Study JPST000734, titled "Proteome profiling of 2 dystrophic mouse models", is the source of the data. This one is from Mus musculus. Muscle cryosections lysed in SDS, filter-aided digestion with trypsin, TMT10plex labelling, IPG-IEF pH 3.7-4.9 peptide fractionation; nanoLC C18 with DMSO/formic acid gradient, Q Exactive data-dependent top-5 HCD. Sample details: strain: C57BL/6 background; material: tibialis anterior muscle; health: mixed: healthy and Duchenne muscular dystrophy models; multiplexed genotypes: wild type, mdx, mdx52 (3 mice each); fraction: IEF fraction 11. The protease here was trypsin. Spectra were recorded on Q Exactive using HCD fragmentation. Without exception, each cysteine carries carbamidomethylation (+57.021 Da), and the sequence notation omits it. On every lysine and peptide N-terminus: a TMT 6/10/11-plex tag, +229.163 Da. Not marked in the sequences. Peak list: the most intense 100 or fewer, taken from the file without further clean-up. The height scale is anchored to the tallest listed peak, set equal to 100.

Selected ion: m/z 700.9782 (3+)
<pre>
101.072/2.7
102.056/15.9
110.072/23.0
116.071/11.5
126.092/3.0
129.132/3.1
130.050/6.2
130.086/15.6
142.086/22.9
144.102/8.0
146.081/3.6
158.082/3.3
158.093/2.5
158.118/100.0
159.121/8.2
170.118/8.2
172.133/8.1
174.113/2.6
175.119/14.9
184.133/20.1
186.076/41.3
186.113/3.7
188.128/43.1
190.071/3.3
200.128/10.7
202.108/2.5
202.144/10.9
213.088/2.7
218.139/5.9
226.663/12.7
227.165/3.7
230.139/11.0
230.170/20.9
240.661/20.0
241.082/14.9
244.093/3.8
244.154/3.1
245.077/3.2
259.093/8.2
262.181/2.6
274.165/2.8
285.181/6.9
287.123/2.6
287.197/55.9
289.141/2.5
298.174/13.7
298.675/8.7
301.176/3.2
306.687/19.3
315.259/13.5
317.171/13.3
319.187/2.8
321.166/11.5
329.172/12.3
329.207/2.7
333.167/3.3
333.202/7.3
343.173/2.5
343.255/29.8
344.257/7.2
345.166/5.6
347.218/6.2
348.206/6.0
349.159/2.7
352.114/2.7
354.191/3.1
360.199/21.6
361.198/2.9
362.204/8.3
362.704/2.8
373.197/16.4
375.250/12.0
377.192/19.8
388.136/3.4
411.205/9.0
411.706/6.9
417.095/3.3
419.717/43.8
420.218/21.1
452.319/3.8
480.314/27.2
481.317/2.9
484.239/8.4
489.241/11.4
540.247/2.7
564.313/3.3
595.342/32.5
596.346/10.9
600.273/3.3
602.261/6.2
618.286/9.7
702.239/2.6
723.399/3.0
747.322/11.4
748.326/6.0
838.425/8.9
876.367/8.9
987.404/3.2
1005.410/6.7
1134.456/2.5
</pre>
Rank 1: IHDQDEEEEEEEGQR
Confidence in the match: confident
Could also be: none in contention
PTMs: only the fixed ones; Calculated monoisotopic mass: 2099.9082 Da; Bonds covered: 13 of 14; Organism: Mus musculus; Observed mass: 2099.913 Da; Order taken from the database: G13-Q14
Matched peaks: 175.119 (y1) | 360.199 (y3) | 489.241 (y4) | 618.286 (y5) | 747.322 (y6) | 876.367 (y7) | 1005.410 (y8) | 1134.456 (y9) | 343.255 (b1) | 480.314 (b2) | 240.661 (b2++) | 595.342 (b3) | 298.174 (b3++) | 723.399 (b4) | 362.204 (b4++) | 838.425 (b5) | 419.717 (b5++) | 484.239 (b6++) | 158.093 (y1-NH3) | 343.173 (y3-NH3) | 600.273 (y5-H2O) | 987.404 (y8-H2O) | 411.205 (b5-NH3++) | 540.247 (b7-NH3++) | 315.259 (a1) | 452.319 (a2) | 388.136 (int EEE) | 101.072 (imm. Q) | 102.056 (imm. E) | 110.072 (imm. H) | 230.170 (tag ion) | 129.132 (reporter ion) | 298.675 (b3++ M+1) | 344.257 (b1 M+1) | 361.198 (y3 M+1) | 362.704 (b4++ M+1) | 411.706 (b5-NH3++ M+1) | 420.218 (b5++ M+1) | 481.317 (b2 M+1) | 596.346 (b3 M+1) | 748.326 (y6 M+1)